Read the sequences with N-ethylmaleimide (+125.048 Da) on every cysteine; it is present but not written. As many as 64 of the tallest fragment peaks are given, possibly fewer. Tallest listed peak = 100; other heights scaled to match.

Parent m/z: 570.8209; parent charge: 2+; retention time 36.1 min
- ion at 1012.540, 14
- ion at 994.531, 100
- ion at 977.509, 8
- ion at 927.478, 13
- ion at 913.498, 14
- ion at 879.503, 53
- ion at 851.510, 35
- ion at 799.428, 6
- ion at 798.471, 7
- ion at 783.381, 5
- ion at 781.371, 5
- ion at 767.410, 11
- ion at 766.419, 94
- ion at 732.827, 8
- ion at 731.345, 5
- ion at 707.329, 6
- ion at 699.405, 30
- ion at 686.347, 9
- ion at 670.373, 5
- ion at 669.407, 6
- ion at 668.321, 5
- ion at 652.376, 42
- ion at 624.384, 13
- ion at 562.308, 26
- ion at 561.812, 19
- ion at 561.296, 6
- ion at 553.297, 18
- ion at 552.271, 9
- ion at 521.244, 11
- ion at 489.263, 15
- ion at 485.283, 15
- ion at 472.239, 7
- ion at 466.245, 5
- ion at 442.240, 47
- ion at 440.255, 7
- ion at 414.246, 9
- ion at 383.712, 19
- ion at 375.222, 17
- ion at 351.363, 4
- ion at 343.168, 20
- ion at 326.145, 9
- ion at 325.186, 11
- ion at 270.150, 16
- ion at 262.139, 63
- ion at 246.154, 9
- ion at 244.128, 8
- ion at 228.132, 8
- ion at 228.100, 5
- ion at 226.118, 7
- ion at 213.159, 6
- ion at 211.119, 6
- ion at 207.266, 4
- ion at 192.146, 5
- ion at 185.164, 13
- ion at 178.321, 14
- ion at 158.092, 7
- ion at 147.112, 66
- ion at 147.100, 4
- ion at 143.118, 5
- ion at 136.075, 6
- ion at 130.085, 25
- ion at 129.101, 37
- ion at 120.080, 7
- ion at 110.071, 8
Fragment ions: 129.101 y1-H2O+; 130.085 y1-NH3+; 147.112 y1+; 211.119 b2-NH3+; 228.132 int. LN; 244.128 y2-H2O+; 262.139 y2+; 270.150 b5++; 325.186 int. PLN; 326.145 b3-NH3+; 343.168 b3+; 375.222 y3+; 383.712 b7++; 414.246 a4+; 440.255 b8++; 442.240 b4+; 472.239 y4-NH3+; 489.263 y4+; 553.297 int. PLNLD; 561.812 prec-H2O++; 562.308 prec-NH3++; 624.384 a6+; 652.376 b6+; 699.405 y6+; 766.419 b7+; 798.471 y7+; 851.510 a8+; 879.503 b8+; 913.498 y8+; 977.509 b9-NH3+; 994.531 b9+
What it could be:
1) ARDVPLNLDK, probability 99%
Molecular formula: C49H85N15O16
Precursor mass error: -2.3 ppm
Matched intensity: 78%
Backbone bonds with an ion: 8 of 9
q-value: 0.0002

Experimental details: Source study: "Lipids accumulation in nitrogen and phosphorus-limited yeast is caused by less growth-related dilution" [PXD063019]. Species in the dataset: Yarrowia lipolytica and Rhodotorula toruloides. Recorded for this sample: strain: IFO0880; material: cells; method: label-free data-dependent acquisition, Orbitrap Fusion Lumos. Protein cleavage by trypsin. Fragmentation technique: HCD.